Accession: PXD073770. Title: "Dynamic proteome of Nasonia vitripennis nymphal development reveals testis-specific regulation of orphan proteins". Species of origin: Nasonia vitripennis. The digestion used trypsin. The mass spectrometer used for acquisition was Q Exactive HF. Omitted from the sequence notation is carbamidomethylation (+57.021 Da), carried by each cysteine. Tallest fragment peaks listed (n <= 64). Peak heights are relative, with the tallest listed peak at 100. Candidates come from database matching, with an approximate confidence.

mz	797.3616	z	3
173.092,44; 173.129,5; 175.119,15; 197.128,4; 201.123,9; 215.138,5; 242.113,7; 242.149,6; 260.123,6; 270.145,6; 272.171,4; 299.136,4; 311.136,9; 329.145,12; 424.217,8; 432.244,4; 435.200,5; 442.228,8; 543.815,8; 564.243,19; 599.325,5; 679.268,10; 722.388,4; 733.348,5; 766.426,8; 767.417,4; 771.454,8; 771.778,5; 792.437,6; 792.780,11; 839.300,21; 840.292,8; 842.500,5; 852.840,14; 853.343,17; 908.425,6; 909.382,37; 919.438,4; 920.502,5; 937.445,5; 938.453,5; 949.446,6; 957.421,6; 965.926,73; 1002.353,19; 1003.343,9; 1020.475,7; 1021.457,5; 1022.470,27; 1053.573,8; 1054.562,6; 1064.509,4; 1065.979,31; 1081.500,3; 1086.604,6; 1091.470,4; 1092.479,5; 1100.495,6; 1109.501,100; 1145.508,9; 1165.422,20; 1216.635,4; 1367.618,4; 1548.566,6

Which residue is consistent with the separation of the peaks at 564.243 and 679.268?
With a residue mass of 115.027, aspartate (D) matches the gap of 115.025.

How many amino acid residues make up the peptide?
Residues: 20.

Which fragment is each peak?
y1 +R at 175.12, y3 +ME at 435.20, y4 +E at 564.24, y5 +D at 679.27, y6 +C at 839.30, y7 +Y at 1002.35, y8 +Y at 1165.42, y12 at 1548.57, y13 2+ +R at 852.84, y14 2+ +L at 909.38, y15 2+ +I at 965.93, y16 2+ +I at 1022.47, y17 2+ +S at 1065.98, y18 2+ +S at 1109.50, b2 +TA at 173.09, b3 +S at 260.12, b8 at 842.50, y15-NH3 2+ at 957.42, y18-H2O 2+ at 1100.50, b3-H2O at 242.11, b4-H2O at 329.15, b5-H2O at 442.23, int. SI-CO at 173.13, int. SI at 201.12, y13 2+ M+1 at 853.34

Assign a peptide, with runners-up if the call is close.
TASSIILRGPNDYYCDEMER (confident, 99%)

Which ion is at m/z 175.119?
You are looking at y1 at m/z 175.119, which corresponds to the last residue (R), charge 1+.

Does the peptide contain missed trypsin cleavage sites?
Missed sites: 1, after R8.

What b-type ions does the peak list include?
b2, b3 and b8.

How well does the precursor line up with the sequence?
Theory gives m/z 797.3632; the error is then -2.0 ppm.